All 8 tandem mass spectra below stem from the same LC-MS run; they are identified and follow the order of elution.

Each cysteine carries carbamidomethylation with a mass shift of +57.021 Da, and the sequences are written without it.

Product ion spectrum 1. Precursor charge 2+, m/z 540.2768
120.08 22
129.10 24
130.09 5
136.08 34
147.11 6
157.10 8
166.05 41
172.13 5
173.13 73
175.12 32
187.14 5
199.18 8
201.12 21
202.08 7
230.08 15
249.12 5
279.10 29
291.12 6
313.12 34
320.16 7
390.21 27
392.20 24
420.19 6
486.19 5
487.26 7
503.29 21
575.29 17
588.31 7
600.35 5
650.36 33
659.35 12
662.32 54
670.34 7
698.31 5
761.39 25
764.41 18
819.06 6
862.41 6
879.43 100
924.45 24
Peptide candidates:
1) SLN[Deamidated]NFISQR	secure
Formula: C46H74N14O16
Share of listed intensity explained: 47%
Observed mass: 1078.539 Da
Order not fixed by the main ion series: S1-L2, S7-Q8
Ion assignments:
| m/z | ion |
|---|---|
| 120.08 | immonium F |
| 173.13 | a2+ |
| 175.12 | y1+ |
| 201.12 | b2+ |
| 202.08 | int. N[Deamidated]N-CO |
| 230.08 | int. N[Deamidated]N |
| 390.21 | y3+ |
| 503.29 | y4+ |
| 650.36 | y5+ |
| 764.41 | y6+ |
| 862.41 | y7-NH3+ |
| 879.43 | y7+ |

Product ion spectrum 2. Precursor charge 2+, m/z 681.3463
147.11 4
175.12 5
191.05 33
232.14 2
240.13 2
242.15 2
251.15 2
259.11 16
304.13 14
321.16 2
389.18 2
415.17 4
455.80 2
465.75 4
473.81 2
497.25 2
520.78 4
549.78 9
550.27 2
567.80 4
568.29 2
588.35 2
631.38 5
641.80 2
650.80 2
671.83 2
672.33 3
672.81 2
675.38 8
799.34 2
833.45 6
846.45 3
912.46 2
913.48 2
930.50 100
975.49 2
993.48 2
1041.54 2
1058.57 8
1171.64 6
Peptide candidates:
1) [Carbamyl]-M[Oxidation]IQPSASGSLVGR	secure
Formula: C55H96N18O20S
Share of listed intensity explained: 73%
Observed mass: 1360.678 Da
Order not fixed by the main ion series: S5-A6, G8-V11
Ion assignments:
| m/z | ion |
|---|---|
| 175.12 | y1+ |
| 191.05 | b1+ |
| 232.14 | y2+ |
| 240.13 | b2-CH4SO+ |
| 242.15 | int. IQ |
| 304.13 | b2+ |
| 415.17 | b3-NH3+ |
| 465.75 | y10++ |
| 520.78 | y11-H2O++ |
| 588.35 | y6+ |
| 675.38 | y7+ |
| 833.45 | y9+ |
| 913.48 | y10-NH3+ |
| 930.50 | y10+ |
| 1041.54 | y11-NH3+ |
| 1058.57 | y11+ |
| 1171.64 | y12+ |

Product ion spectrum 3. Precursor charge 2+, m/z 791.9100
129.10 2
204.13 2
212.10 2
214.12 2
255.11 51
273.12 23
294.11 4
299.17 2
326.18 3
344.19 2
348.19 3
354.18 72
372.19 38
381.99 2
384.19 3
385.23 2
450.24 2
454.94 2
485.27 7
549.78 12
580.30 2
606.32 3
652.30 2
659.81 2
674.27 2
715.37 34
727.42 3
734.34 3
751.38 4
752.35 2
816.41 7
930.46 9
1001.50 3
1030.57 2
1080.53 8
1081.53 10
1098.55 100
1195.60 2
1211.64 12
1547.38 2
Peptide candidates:
1) [Carbamyl]-GATVLPANTPGNVGSGK	secure
Formula: C66H111N21O24
Share of listed intensity explained: 90%
Observed mass: 1581.805 Da
Order not fixed by the main ion series: G1-T3, P10-V13, G14-S15, G16-K17
Ion assignments:
| m/z | ion |
|---|---|
| 129.10 | y1-H2O+ |
| 204.13 | y2+ |
| 214.12 | int. NV |
| 255.11 | b3-H2O+ |
| 273.12 | b3+ |
| 344.19 | a4+ |
| 348.19 | y4+ |
| 354.18 | b4-H2O+ |
| 372.19 | b4+ |
| 384.19 | int. PANT |
| 485.27 | b5+ |
| 549.78 | y12++ |
| 606.32 | y13++ |
| 715.37 | y8+ |
| 816.41 | y9+ |
| 930.46 | y10+ |
| 1001.50 | y11+ |
| 1080.53 | y12-H2O+ |
| 1081.53 | y12-NH3+ |
| 1098.55 | y12+ |
| 1211.64 | y13+ |

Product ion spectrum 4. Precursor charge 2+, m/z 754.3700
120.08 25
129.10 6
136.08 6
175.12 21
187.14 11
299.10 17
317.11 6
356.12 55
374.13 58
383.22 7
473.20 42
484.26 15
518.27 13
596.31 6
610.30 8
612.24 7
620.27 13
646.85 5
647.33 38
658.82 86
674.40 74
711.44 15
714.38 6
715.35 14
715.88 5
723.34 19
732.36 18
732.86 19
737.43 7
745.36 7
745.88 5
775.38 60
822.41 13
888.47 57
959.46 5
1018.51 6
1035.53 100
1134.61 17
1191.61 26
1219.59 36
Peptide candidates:
1) [Carbamyl]-GDTGVFLQYTHAR	secure
Formula: C66H98N20O21
Share of listed intensity explained: 63%
Observed mass: 1506.725 Da
Order not fixed by the main ion series: G1-D2, H11-A12
Ion assignments:
| m/z | ion |
|---|---|
| 120.08 | immonium F |
| 136.08 | immonium Y |
| 175.12 | y1+ |
| 299.10 | b3-H2O+ |
| 317.11 | b3+ |
| 356.12 | b4-H2O+ |
| 374.13 | b4+ |
| 383.22 | y3+ |
| 473.20 | b5+ |
| 484.26 | y4+ |
| 518.27 | y8++ |
| 596.31 | y10++ |
| 620.27 | b6+ |
| 646.85 | y11++ |
| 647.33 | y5+ |
| 745.36 | precursor-H2O++ |
| 775.38 | y6+ |
| 888.47 | y7+ |
| 1018.51 | y8-NH3+ |
| 1035.53 | y8+ |
| 1134.61 | y9+ |
| 1191.61 | y10+ |

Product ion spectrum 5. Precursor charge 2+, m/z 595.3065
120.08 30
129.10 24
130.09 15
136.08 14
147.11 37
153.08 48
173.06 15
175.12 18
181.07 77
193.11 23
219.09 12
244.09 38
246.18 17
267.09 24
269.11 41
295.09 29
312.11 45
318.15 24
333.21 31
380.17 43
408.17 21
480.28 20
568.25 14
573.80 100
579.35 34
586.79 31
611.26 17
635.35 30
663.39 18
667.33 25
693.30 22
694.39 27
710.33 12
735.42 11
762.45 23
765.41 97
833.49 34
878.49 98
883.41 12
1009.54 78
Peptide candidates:
1) [Carbamyl]-HMLADVFSVK	secure
Formula: C53H84N14O15S
Share of listed intensity explained: 54%
Observed mass: 1188.598 Da
Order not fixed by the main ion series: A4-D5
Ion assignments:
| m/z | ion |
|---|---|
| 120.08 | immonium F |
| 129.10 | y1-H2O+ |
| 130.09 | y1-NH3+ |
| 147.11 | y1+ |
| 153.08 | a1+ |
| 181.07 | b1+ |
| 246.18 | y2+ |
| 312.11 | b2+ |
| 333.21 | y3+ |
| 480.28 | y4+ |
| 579.35 | y5+ |
| 586.79 | precursor-NH3++ |
| 611.26 | b5+ |
| 710.33 | b6+ |
| 765.41 | y7+ |
| 878.49 | y8+ |
| 1009.54 | y9+ |

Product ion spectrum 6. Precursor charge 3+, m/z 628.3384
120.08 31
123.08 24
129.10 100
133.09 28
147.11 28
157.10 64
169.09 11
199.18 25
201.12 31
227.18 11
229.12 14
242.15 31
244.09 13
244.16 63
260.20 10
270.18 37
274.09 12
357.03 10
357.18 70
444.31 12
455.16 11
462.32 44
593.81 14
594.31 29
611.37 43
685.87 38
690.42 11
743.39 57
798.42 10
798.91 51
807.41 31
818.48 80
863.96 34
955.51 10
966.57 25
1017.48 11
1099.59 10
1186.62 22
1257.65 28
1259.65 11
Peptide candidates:
1) [Carbamyl]-ILQDIASGSHPFSQVLK	secure
Formula: C84H135N23O26
Share of listed intensity explained: 73%
Observed mass: 1881.993 Da
Order not fixed by the main ion series: G8-H10, P11-S13, Q14-V15
Ion assignments:
| m/z | ion |
|---|---|
| 120.08 | immonium F |
| 129.10 | a1+ |
| 147.11 | y1+ |
| 157.10 | b1+ |
| 201.12 | int. DI-CO |
| 229.12 | int. DI |
| 242.15 | int. LQ |
| 244.09 | int. QD |
| 244.16 | y4++ |
| 260.20 | y2+ |
| 270.18 | b2+ |
| 357.18 | int. LQD |
| 593.81 | y11++ |
| 685.87 | y13++ |
| 743.39 | y14++ |
| 798.42 | y15-H2O++ |
| 798.91 | y15-NH3++ |
| 807.41 | y15++ |
| 818.48 | y7+ |
| 863.96 | y16++ |
| 1099.59 | y10+ |
| 1186.62 | y11+ |
| 1257.65 | y12+ |

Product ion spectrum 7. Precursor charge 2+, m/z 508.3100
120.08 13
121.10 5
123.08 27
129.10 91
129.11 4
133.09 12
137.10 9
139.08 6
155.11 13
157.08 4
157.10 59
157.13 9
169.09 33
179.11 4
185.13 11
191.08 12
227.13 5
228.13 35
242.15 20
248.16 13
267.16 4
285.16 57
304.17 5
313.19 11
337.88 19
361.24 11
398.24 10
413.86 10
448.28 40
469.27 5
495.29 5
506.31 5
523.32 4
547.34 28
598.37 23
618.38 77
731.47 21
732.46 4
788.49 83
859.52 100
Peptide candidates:
1) [Carbamyl]-IAGLAVSLTK	secure
Formula: C45H82N12O14
Share of listed intensity explained: 75%
Observed mass: 1014.605 Da
Order not fixed by the main ion series: T9-K10
Ion assignments:
| m/z | ion |
|---|---|
| 129.10 | a1+ |
| 157.10 | b1+ |
| 157.13 | int. LA-CO |
| 185.13 | int. LA |
| 228.13 | b2+ |
| 242.15 | int. AGL |
| 248.16 | y2+ |
| 285.16 | b3+ |
| 313.19 | int. AGLA |
| 361.24 | y3+ |
| 398.24 | b4+ |
| 448.28 | y4+ |
| 469.27 | b5+ |
| 547.34 | y5+ |
| 618.38 | y6+ |
| 731.47 | y7+ |
| 788.49 | y8+ |
| 859.52 | y9+ |

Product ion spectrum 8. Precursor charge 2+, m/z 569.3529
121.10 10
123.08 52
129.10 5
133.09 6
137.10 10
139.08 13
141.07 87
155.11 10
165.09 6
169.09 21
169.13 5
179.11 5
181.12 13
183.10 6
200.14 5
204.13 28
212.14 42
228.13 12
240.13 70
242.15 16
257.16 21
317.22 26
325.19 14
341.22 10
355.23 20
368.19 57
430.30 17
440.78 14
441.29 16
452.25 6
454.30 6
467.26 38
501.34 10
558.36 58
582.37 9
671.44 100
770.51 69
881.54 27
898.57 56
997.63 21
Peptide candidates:
1) [Carbamyl]-PVQVIGALIGK	secure
Formula: C52H92N14O14
Share of listed intensity explained: 74%
Observed mass: 1136.691 Da
Order not fixed by the main ion series: G10-K11
Ion assignments:
| m/z | ion |
|---|---|
| 129.10 | y1-H2O+ |
| 141.07 | b1+ |
| 200.14 | int. VQ-CO |
| 204.13 | y2+ |
| 212.14 | a2+ |
| 228.13 | int. VQ |
| 240.13 | b2+ |
| 242.15 | int. IGA |
| 317.22 | y3+ |
| 341.22 | int. QVI |
| 355.23 | int. IGAL |
| 368.19 | b3+ |
| 430.30 | y4+ |
| 467.26 | b4+ |
| 501.34 | y5+ |
| 558.36 | y6+ |
| 671.44 | y7+ |
| 770.51 | y8+ |
| 881.54 | y9-NH3+ |
| 898.57 | y9+ |

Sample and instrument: Species sampled: Homo sapiens. The sample: run type: fraction series; strain: HEK293; material: cells; fraction: 08. The enzyme used for digestion was trypsin. The method of fragmentation was HCD.